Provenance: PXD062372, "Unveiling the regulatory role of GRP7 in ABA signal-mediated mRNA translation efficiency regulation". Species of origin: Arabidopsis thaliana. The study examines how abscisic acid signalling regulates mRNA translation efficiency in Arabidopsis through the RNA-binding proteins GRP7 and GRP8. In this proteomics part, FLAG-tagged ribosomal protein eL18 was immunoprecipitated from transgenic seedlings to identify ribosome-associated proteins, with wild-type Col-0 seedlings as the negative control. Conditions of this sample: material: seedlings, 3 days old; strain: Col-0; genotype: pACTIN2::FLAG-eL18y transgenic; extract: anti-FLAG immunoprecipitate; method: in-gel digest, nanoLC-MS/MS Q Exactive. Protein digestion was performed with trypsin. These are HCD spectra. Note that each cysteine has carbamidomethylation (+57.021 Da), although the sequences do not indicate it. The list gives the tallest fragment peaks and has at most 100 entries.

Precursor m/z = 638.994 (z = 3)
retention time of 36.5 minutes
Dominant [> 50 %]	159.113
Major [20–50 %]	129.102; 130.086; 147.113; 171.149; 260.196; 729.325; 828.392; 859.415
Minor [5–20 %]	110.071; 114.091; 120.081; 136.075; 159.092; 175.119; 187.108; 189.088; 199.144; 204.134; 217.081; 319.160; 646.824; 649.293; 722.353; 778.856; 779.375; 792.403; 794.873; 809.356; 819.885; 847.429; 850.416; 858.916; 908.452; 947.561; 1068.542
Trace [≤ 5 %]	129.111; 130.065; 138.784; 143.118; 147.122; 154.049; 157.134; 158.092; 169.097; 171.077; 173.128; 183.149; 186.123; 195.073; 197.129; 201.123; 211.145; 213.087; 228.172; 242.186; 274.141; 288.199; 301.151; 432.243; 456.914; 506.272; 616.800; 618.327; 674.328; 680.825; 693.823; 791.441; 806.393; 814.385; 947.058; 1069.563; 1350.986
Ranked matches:
  VVANQVVDNYYRPDLK + a sodium ion in place of a proton (+21.982 Da) (site open) 40%
Observed mass: 1913.960 Da
Assignments: 129.102 is y1-H2O+, 130.086 is y1-NH3+, 136.075 is Imm-Y, 147.113 is y1+, 171.149 is a2+, 199.144 is b2+, 242.186 is a3+, 260.196 is y2+, 722.353 is b12++, 791.441 is y6+, 819.885 is b14-NH3++, 828.392 is b14++, 847.429 is b8+, 858.916 is y14++, 859.415 is y14++ isotope, 908.452 is y15++, 1068.542 is y8+